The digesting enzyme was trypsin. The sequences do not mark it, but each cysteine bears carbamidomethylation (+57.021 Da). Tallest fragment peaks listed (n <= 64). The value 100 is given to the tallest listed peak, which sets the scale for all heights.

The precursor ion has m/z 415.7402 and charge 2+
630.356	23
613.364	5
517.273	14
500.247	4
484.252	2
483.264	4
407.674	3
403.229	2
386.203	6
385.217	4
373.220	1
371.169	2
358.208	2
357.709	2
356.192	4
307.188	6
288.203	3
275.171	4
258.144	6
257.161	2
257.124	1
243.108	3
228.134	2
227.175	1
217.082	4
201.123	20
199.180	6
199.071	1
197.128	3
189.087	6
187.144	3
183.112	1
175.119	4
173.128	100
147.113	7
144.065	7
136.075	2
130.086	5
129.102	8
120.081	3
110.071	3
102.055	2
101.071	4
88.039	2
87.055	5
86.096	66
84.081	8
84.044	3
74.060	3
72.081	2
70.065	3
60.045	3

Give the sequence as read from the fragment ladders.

Neutral mass 829.466 Da (precursor m/z 415.7402, 2+).

y-ion series, C-terminus onward, starting at 19.018 (water plus a proton):
y1 147.113: +128.095 = K
y2 275.171: +128.058 = Q
y3 403.229: +128.058 = Q
y4 517.273: +114.044 = N
y5 630.356: +113.083 = L/I
End of the y ladder to MH+: 200.12 = possibly L/I + S, or T + V

Together the steps give [200.12 Da]LNQQK, with each open stretch written as its mass. L = Leu or Ile.

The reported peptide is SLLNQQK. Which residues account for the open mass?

The gap of 200.12 is SL, calculated 200.116.
Its calculated mass is 829.466 Da, and the precursor gives 829.466.

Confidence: confident, 99%
Ions assigned: {"a2": 173.128, "imm. L/I": 86.096, "y5": 630.356, "b2": 201.123, "y4": 517.273, "y1-H2O": 129.102, "imm. K-NH3": 84.081, "y1": 147.113, "y3-NH3": 386.203, "int. LL-CO": 199.180, "y2-NH3": 258.144, "imm. N": 87.055, "y1-NH3": 130.086, "imm. Q": 101.071, "y2": 275.171, "int. LNQ": 356.192, "y3-H2O": 385.217, "y4-NH3": 500.247, "imm. Q-NH3": 84.044, "a1": 60.045, "int. NQ": 243.108, "y3": 403.229, "y2-H2O": 257.161, "int. NQQ": 371.169, "int. LNQQ": 484.252, "int. LN": 228.134, "b2-H2O": 183.112, "int. QQ": 257.124, "int. LL": 227.175}